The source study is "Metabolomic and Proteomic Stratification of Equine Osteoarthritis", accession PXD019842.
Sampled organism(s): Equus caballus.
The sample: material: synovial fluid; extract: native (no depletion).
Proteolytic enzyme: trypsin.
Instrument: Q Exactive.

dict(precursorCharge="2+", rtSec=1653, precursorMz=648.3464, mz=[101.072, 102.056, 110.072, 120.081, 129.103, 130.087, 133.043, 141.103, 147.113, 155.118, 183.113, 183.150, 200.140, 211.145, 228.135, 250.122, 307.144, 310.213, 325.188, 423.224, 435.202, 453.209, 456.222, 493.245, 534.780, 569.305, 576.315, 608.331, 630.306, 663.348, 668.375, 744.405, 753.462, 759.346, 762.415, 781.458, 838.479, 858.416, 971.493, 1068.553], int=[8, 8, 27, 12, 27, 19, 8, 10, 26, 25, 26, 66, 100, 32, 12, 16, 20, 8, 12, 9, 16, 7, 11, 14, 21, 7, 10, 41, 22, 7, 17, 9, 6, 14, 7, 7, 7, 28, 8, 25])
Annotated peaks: y1 +K (147.113), y2 +C(+57.02) (307.144), y4 +SV (493.245), y5 +H (630.306), y6 +E (759.346), y7 +V (858.416), y8 +I (971.493), y9 +P (1068.553), y9(2+) (534.780), b2 +NL (228.135), b3 +P (325.188), y1-H2O (129.103), y1-NH3 (130.087), a2 (200.140), internal LP-CO (183.150), internal LP (211.145), internal PIV (310.213), internal VEHS (453.209), internal PIVEH (576.315), internal PIVEHS (663.348), imm(E) (102.056), imm(H) (110.072), imm(C(cam)) (133.043)
Proposed peptide: NLPIVEHSVC(+57.02)K, probability 0.99
Modified residues: carbamidomethylation on C10 | Theoretical neutral mass: 1294.6704 Da | Mass error: +6.1 ppm | Intensity explained: 69% | Backbone bonds with an ion: 8 of 10 | Species: Equus caballus | Stretches of unproven order: N1-L2, S8-V9